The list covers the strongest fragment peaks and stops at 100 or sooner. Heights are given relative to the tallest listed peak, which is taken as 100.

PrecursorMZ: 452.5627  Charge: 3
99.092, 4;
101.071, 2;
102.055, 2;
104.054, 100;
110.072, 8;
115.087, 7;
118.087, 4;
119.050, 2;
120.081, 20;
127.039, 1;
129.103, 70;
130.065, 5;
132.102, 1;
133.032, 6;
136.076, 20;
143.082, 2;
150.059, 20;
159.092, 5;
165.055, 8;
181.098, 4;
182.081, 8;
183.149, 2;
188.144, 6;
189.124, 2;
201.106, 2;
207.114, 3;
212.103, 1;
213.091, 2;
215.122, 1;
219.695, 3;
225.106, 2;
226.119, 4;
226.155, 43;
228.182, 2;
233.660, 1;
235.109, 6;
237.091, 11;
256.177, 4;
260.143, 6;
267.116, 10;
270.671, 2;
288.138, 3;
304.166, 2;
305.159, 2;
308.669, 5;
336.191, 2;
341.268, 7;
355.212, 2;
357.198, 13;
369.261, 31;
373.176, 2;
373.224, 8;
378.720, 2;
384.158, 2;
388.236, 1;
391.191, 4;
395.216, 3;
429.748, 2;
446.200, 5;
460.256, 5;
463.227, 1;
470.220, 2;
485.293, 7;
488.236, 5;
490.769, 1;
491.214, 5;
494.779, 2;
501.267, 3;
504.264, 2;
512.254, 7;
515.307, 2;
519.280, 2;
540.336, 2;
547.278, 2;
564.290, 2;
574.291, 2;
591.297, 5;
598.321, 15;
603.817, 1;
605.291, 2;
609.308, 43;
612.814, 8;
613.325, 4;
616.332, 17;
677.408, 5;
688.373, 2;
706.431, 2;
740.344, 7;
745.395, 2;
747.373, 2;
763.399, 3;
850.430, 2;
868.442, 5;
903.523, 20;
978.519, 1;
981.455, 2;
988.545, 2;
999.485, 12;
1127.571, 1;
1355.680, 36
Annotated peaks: {"immonium M": 104.054, "immonium F": 120.081, "y1": 150.059, "a2": 201.106, "int(FS-28)": 207.114, "int(PK)": 226.155, "int(FS)": 235.109, "y2": 237.091, "int(KM)": 260.143, "y5(2+)": 305.159, "b5(2+)": 308.669, "b3": 357.198, "int(PKF)": 373.224, "y3": 384.158, "int(KMK)": 388.236, "int(PKFS)": 460.256, "b4-18": 470.220, "int(PKMK)": 485.293, "b4": 488.236, "int(MPKF)": 504.264, "y4": 512.254, "int(KMKM)": 519.280, "y9(2+)": 564.290, "y5-18": 591.297, "b5-18": 598.321, "b10(2+)": 603.817, "y5": 609.308, "y10(2+)": 612.814, "b5": 616.332, "y6": 740.344, "b6": 747.373, "y7-18": 850.430, "y7": 868.442, "y8": 999.485, "y9": 1127.571, "parent": 1355.680}
First choice: MPKMKMPKFSM
Confidence: 99%
Competing matches: -
Modifications: none | Theoretical neutral mass: 1354.6634 Da | Precursor mass error: +2.1 ppm | Matched intensity: 56% | Backbone bonds with an ion: 10 of 10 | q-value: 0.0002 | Protein: Neuroblast differentiation-associated protein AHNAK (AHNAK, Q09666)

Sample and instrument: Organism of origin: Homo sapiens. Experimental condition: extract: MHC class I immunoprecipitated peptides. No protease was used to prepare these peptides. Spectra were acquired on orbitrap.